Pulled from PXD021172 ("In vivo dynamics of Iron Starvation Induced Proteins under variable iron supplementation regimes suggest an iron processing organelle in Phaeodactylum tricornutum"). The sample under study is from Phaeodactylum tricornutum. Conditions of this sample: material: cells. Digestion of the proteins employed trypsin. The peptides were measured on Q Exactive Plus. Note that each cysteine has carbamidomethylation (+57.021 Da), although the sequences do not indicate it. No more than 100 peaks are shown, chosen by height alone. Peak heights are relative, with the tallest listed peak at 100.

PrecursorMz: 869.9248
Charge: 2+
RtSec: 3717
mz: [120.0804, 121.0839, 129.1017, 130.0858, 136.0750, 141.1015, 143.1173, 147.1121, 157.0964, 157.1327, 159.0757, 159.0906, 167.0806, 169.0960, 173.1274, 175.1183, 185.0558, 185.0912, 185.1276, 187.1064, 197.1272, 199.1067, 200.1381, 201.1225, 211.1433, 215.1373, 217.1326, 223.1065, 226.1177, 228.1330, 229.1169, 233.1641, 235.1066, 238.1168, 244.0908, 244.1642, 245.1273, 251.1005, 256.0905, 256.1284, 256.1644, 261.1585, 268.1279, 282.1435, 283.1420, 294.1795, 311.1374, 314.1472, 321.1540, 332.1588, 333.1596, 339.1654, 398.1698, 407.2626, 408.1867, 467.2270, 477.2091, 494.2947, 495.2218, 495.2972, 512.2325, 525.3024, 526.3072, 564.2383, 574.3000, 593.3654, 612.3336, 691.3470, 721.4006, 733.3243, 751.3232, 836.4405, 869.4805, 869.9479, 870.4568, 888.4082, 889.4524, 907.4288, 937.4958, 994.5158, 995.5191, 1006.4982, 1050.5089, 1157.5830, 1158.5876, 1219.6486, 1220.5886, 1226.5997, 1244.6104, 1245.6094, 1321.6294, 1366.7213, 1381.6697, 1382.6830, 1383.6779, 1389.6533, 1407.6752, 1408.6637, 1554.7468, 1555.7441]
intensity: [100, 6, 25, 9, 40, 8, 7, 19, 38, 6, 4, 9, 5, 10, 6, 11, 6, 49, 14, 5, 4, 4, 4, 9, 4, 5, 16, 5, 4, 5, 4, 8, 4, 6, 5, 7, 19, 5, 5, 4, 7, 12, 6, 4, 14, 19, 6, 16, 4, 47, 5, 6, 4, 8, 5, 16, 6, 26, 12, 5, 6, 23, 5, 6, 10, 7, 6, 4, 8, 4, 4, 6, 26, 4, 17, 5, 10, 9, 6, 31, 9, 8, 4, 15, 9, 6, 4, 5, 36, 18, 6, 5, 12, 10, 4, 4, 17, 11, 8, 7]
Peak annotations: 120.0804: imm F, 185.0912: b2+, 332.1588: b3+, 136.0750: imm Y, 157.0964: a2+, 1244.6104: y11+, 994.5158: y9+, 494.2947: y4+, 129.1017: y1-H2O+, 294.1795: y2+, 147.1121: y1+, 245.1273: int(PF), 1245.6094: y11+ isotope, 1407.6752: y12+, 314.1472: b3-H2O+, 467.2270: a4+, 217.1326: int(PF-CO), 1157.5830: y10+, 283.1420: int(FY-CO), 495.2218: b4+, 261.1585: int(LF), 169.0960: int(VS-H2O), 201.1225: int(SL), 995.5191: y9+ isotope, 130.0858: y1-NH3+, 1158.5876: y10+ isotope, 407.2626: y3+, 233.1641: int(LF-CO), 1554.7468: y13+, 1555.7441: y13+ isotope, 593.3654: y5+, 311.1374: int(FY), 937.4958: y8+, 836.4405: y7+, 564.2383: b5-H2O+, 477.2091: b4-H2O+, 173.1274: int(SL-CO), 121.0839: imm F isotope, 167.0806: b2-H2O+, 495.2972: y4+ isotope, 408.1867: int(PFY), 244.0908: int(DQ), 333.1596: b3+ isotope, 251.1005: int(YS), 223.1065: int(YS-CO), 1226.5997: y11-H2O+, 187.1064: int(VS), 228.1330: int(QV), 398.1698: int(FYS), 159.0757: int(GT), 200.1381: int(QV-CO), 1389.6533: y12-H2O+
Ranked matches: {"SPFYSYGTDQVSLFK": "90%"}
Modifications: none; Chemical formula: C82H115N17O25; Backbone bonds with an ion: 12 of 14; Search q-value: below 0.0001; Protein: Uncharacterized protein (PTTT1_LOCUS3872, A0A8J9X0I1); Measured neutral mass: 1737.835 Da